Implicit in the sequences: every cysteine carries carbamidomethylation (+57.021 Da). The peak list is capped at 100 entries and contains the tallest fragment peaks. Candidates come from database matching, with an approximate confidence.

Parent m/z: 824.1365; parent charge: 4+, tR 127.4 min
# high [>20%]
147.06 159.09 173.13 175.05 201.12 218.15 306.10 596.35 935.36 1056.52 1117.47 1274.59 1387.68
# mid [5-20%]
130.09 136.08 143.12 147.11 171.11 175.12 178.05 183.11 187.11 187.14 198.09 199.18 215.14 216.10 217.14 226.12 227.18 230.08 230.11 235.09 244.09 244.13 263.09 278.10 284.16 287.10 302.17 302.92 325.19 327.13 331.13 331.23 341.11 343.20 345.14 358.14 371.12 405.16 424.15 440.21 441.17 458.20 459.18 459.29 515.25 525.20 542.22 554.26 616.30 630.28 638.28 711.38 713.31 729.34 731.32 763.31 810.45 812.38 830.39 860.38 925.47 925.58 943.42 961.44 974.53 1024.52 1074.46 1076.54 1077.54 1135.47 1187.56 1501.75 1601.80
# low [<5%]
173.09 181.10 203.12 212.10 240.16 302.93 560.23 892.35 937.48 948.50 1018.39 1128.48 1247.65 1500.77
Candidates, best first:
* (carb)-MMVDKDGDVTVTNDGATILSMMDVDHQIAK (90%)
Molecular formula: C135H225N37O50S4
Theoretical neutral mass: 3292.5084 Da
Mass error: +2.6 ppm
Backbone bonds with an ion: 19 of 29
From protein: T-complex protein 1 subunit epsilon (CCT5, P48643)
Observed mass: 3292.517 Da
Residues the ladder does not order: D4-D6, G7-D8, V9-T10, V11-A16, T17-I18
Assignments: y1-17 (130.09) | a1 (147.06) | y1 (147.11) | internal-AT (173.09) | b1 (175.05) | internal-TI-28 (187.14) | internal-TN-18 (198.09) | internal-IL-28 (199.18) | y2-17 (201.12) | internal-GAT-18 (212.10) | internal-TI (215.14) | internal-TN (216.10) | y2 (218.15) | internal-IL (227.18) | internal-ND (230.08) | internal-GAT (230.11) | internal-MM-28 (235.09) | internal-DGA (244.09) | internal-DK (244.13) | internal-MM (263.09) | a2 (278.10) | internal-TVT-18 (284.16) | internal-NDG (287.10) | internal-TVT (302.17) | b2 (306.10) | internal-TND (331.13) | y3 (331.23) | internal-VDK (343.20) | internal-DGAT (345.14) | internal-NDGA (358.14) | b3 (405.16) | b8-18(2+) (459.18) | y4 (459.29) | y5 (596.35) | b5-18 (630.28) | y6 (711.38) | b6 (763.31) | y7 (810.45) | y8 (925.47) | b8 (935.36) | y9 (1056.52) | b10-18 (1117.47) | b10 (1135.47) | y10 (1187.56) | y11 (1274.59) | y12 (1387.68) | y14 (1601.80)

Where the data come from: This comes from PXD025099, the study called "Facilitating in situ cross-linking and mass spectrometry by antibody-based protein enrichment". The sample was obtained from Homo sapiens. The peptides result from digestion with trypsin. MS/MS on Q Exactive HF, fragmentation by HCD.